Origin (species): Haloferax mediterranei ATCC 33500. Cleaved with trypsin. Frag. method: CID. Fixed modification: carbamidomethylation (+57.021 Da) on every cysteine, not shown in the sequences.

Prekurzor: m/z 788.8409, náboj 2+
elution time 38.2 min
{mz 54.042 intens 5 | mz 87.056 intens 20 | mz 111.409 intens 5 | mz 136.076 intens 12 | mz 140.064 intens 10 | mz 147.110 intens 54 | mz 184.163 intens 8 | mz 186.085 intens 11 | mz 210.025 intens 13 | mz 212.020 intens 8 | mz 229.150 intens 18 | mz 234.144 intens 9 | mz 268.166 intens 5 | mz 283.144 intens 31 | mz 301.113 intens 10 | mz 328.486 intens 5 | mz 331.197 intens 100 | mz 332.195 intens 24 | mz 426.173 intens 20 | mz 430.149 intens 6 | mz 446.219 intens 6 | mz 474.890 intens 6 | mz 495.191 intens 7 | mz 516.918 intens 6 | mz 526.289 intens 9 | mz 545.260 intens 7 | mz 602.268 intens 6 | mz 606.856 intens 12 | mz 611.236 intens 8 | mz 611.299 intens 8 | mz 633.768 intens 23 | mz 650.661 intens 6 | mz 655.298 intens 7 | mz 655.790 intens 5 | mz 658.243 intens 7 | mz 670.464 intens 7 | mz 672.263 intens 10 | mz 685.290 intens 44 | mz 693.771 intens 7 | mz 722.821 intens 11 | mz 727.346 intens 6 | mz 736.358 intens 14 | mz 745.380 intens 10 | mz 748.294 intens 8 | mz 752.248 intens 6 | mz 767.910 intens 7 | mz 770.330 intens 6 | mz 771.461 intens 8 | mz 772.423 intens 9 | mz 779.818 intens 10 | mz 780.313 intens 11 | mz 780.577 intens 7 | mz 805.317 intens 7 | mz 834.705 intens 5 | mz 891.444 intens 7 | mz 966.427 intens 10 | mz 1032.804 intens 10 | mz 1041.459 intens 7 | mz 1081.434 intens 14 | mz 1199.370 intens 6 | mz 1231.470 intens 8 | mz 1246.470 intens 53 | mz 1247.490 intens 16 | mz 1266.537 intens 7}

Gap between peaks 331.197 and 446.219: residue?
The gap is 115.022, which matches aspartate (D), residue mass 115.027.

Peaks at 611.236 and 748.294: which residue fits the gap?
gap=137.058; residue=histidine (H); residue mass=137.059

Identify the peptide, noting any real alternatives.
YFNADHGYYDPSK
Reliability: 0.99

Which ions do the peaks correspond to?
immonium Y	136.076
y1	147.110
int(NA)	186.085
y2	234.144
a2	283.144
int(NAD)	301.113
y3	331.197
y4	446.219
b5	611.236
y11++	633.768
b11++	672.263
b6	748.294
precursor-H2O++	779.818
precursor-NH3++	780.313
b7	805.317
y8	966.427
y9	1081.434
b10	1246.470
y11	1266.537